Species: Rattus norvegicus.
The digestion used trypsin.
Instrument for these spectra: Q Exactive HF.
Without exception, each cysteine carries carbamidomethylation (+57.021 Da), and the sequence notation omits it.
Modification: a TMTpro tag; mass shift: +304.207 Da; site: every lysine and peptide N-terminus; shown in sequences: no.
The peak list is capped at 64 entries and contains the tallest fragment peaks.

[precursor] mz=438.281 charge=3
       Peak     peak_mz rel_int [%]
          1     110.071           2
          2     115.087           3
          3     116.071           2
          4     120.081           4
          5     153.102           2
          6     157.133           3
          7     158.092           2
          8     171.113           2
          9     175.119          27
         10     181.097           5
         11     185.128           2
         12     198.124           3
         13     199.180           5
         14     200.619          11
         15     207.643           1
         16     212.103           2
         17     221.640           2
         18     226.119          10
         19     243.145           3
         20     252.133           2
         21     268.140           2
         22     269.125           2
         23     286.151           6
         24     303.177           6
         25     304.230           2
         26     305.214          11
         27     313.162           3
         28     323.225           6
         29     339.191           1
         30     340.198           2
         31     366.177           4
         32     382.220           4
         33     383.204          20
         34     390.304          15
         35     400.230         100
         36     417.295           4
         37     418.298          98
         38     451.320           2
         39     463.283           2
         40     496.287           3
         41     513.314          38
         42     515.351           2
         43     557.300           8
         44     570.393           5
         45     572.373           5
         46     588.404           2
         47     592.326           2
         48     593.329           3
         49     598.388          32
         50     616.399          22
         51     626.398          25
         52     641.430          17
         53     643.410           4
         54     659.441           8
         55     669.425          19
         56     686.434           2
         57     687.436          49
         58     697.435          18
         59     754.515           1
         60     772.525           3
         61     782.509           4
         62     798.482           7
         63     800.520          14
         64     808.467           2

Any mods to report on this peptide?
No, none.

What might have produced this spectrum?
1. LPTAIIPQR | almost certain, 99%

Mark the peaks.
175.119 -> y1, 303.177 -> y2, 400.230 -> y3, 200.619 -> y3++, 513.314 -> y4, 626.398 -> y5, 697.435 -> y6, 798.482 -> y7, 418.298 -> b1, 515.351 -> b2, 616.399 -> b3, 687.436 -> b4, 800.520 -> b5, 158.092 -> y1-NH3, 286.151 -> y2-NH3, 382.220 -> y3-H2O, 383.204 -> y3-NH3, 496.287 -> y4-NH3, 598.388 -> b3-H2O, 669.425 -> b4-H2O, 782.509 -> b5-H2O, 390.304 -> a1, 588.404 -> a3, 659.441 -> a4, 772.525 -> a5, 157.133 -> int AI-CO, 185.128 -> int AI, 198.124 -> int PQ-CO, 226.119 -> int PQ, 305.214 -> tag ion

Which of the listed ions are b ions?
b1, b2, b3, b4 and b5.